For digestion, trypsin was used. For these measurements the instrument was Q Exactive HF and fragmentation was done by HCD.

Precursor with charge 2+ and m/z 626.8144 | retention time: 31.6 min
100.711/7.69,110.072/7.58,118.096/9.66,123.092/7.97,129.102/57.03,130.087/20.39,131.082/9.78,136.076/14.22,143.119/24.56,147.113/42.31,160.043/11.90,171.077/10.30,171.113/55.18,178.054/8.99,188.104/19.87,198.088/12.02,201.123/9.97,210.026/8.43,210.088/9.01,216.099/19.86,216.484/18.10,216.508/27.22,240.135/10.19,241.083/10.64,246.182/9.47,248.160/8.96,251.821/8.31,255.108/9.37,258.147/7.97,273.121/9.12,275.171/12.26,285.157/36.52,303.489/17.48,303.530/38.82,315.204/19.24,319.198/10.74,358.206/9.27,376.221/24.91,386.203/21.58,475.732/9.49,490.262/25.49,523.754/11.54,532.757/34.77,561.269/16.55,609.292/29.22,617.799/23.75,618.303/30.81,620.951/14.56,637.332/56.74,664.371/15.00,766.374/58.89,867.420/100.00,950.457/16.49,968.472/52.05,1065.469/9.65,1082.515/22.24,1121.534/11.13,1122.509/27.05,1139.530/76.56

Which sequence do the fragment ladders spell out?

The precursor m/z of 626.8144 at charge 2+ translates to a neutral mass of 1251.614 Da.

With water plus a proton (19.018) as the starting point, the y ladder from the C-terminus reads:
y1 147.113: +128.095 = K
y2 275.171: +128.058 = Q
y3 376.221: +101.050 = T
y4 490.262: +114.041 = N
y5 637.332: +147.070 = F
y6 766.374: +129.042 = E
y7 867.420: +101.046 = T
y8 968.472: +101.052 = T
y9 1082.515: +114.043 = N
y10 1139.530: +57.015 = G
From: last y ion; to: whole peptide (MH+); difference: 113.09 = L/I

b ions, from the N-terminus, starting at a proton (1.007):
b2 171.113: +170.106 = possibly A + V, or G + L/I
b3 285.157: +114.044 = N
b4 386.203: +101.046 = T

So the match is IGNTTEFNTQK, and its mass works out to 1251.610 Da. Caveat: nothing in these steps tells L from I.

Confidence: near certain
Peak assignments:
147.11,y1
275.17,y2
376.22,y3
490.26,y4
637.33,y5
766.37,y6
867.42,y7
968.47,y8
1082.52,y9
1139.53,y10
171.11,b2
285.16,b3
386.20,b4
129.10,y1-H2O
130.09,y1-NH3
258.15,y2-NH3
358.21,y3-H2O
950.46,y8-H2O
475.73,y8-H2O++
532.76,y9-H2O++
1121.53,y10-H2O
1122.51,y10-NH3
561.27,y10-H2O++
143.12,a2
618.30,parent-NH3++
188.10,int NT-CO
198.09,int NT-H2O
216.10,int NT
255.11,int GNT-H2O
273.12,int GNT